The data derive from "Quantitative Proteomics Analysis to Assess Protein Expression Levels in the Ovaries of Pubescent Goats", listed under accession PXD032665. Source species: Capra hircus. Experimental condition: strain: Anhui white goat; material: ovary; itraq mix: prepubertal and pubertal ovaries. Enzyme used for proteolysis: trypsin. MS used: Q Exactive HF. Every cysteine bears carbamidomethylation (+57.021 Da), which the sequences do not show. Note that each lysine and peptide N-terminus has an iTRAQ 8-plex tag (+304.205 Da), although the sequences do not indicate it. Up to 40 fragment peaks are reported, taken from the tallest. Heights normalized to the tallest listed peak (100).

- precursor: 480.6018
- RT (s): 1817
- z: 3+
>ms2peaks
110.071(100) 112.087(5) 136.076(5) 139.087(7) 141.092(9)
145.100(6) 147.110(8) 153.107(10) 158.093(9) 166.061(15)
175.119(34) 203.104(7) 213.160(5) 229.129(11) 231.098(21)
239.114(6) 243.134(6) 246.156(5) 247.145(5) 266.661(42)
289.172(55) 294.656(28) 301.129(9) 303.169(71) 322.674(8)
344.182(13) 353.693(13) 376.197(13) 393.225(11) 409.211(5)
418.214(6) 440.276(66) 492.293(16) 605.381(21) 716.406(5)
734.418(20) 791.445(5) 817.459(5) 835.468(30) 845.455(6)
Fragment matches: 175.119 = y1, 246.156 = y2, 393.225 = y3, 492.293 = y4, 605.381 = y5, 734.418 = y6, 835.468 = y7, 303.169 = b2(2+), 353.693 = b3(2+), 418.214 = b4(2+), 158.093 = y1-NH3, 229.129 = y2-NH3, 376.197 = y3-NH3, 716.406 = y6-H2O, 817.459 = y7-H2O, 409.211 = b4-H2O(2+), 440.276 = a1, 203.104 = internal TE-CO, 213.160 = internal IV, 231.098 = internal TE, 239.114 = internal HT, 243.134 = internal EI, 247.145 = internal VF, 344.182 = internal TEI, 110.071 = immonium H, 112.087 = immonium R-NH3, 136.076 = immonium Y
Candidate peptides: {"YHTEIVFAR": 0.99}
Calculated mass: 1438.7876 Da | Precursor mass error: -2.8 ppm | Intensity explained: 71% | Backbone bonds with an ion: 7 of 8 | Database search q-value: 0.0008 | Neutral mass: 1438.784 Da